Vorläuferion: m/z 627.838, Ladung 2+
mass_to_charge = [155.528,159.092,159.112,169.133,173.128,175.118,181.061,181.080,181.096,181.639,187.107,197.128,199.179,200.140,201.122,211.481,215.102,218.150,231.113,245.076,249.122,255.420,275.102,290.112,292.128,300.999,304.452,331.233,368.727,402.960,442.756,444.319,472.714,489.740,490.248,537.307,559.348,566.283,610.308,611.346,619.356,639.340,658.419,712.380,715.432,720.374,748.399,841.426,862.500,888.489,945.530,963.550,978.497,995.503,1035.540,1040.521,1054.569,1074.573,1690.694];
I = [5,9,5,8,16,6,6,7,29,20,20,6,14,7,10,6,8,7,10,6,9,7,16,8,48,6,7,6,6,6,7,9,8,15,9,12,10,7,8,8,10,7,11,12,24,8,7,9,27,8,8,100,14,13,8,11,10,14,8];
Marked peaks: 218.15 = y2 +AK; 331.23 = y3 +L; 444.32 = y4 +I; 559.35 = y5 +D; 658.42 = y6 +V; 715.43 = y7 +G; 862.50 = y8 +F; 963.55 = y9 +T; 292.13 = b2 +YQ; 200.14 = y2-H2O; 201.12 = y2-NH3; 945.53 = y9-H2O; 1074.57 = y10-NH3; 537.31 = y10-H2O++; 275.10 = b2-NH3; 187.11 = int(VD-CO); 215.10 = int(VD); 231.11 = int(TF-H2O); 249.12 = int(TF)
ID: YQTFGVDILAK [firm, 99%]
Modifications: none; Elemental formula: C59H91N13O17; Share of listed intensity explained: 49%; Bond coverage: 8 of 10; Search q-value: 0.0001; Residues whose order the peaks leave open: Y1-Q2, A10-K11

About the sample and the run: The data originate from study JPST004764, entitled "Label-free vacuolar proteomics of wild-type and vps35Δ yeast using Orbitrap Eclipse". The biological material was derived from Saccharomyces cerevisiae. Sample conditions: strain: BY4741; material: isolated vacuoles; genotype: vps35 deletion; time: stationary phase. The digesting enzyme was trypsin. Setup: Orbitrap Eclipse, HCD.